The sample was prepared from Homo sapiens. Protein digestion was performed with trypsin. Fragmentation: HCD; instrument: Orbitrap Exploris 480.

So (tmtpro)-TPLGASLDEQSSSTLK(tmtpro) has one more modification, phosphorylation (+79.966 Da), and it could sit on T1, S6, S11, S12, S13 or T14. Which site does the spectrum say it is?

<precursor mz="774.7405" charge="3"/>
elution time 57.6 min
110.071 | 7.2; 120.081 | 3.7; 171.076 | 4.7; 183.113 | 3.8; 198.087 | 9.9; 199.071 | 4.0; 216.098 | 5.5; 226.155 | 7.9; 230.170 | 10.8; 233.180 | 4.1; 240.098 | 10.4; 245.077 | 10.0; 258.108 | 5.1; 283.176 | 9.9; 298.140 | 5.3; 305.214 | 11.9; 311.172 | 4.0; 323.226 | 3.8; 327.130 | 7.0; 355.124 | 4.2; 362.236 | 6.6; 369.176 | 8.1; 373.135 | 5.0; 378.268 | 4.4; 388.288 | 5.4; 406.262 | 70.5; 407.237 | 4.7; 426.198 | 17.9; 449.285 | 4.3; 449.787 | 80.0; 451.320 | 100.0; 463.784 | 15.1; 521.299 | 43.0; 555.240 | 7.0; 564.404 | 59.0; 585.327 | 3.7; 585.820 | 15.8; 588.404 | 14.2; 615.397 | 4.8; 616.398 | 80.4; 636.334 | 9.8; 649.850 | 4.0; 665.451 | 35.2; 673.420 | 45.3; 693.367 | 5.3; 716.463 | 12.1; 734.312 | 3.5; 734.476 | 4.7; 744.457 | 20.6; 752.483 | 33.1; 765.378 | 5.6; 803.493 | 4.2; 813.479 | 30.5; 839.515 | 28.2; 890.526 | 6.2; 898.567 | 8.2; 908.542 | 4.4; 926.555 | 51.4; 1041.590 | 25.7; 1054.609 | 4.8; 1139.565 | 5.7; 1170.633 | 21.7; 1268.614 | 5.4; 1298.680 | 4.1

Fits S6, not T1: b1 at 406.262, b3 at 616.398 and b4 at 673.420. It is S6, and not S11, that fits y7 at 1054.609, b8 at 1139.565 and b9 at 1268.614. Modification at S6 explains y5 at 839.515, b8 at 1139.565 and b9 at 1268.614; modification at S12 does not. The site turns out to be S6: (tmtpro)-TPLGAS(ph)LDEQSSSTLK(tmtpro).

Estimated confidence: 0.99
Annotation: 451.320 [y1], 616.398 [b3], 406.262 [b1], 564.404 [y2], 926.555 [y6], 673.420 [b4], 665.451 [y3], 752.483 [y4], 813.479 [b6-H3PO4], 839.515 [y5], 1041.590 [b8-H3PO4], 1170.633 [b9-H3PO4], 744.457 [b5], 588.404 [a3], 716.463 [a5], 305.214 [whole tag], 240.098 [int. EQ-H2O], 245.077 [int. DE], 198.087 [int. QS-H2O], 1139.565 [b8], 216.098 [int. QS], 1268.614 [b9], 258.108 [int. EQ], 373.135 [int. DEQ], 1054.609 [y7], 734.476 [y4-H2O], 908.542 [y6-H2O], 378.268 [a1], 355.124 [int. DEQ-H2O], 1298.680 [y9]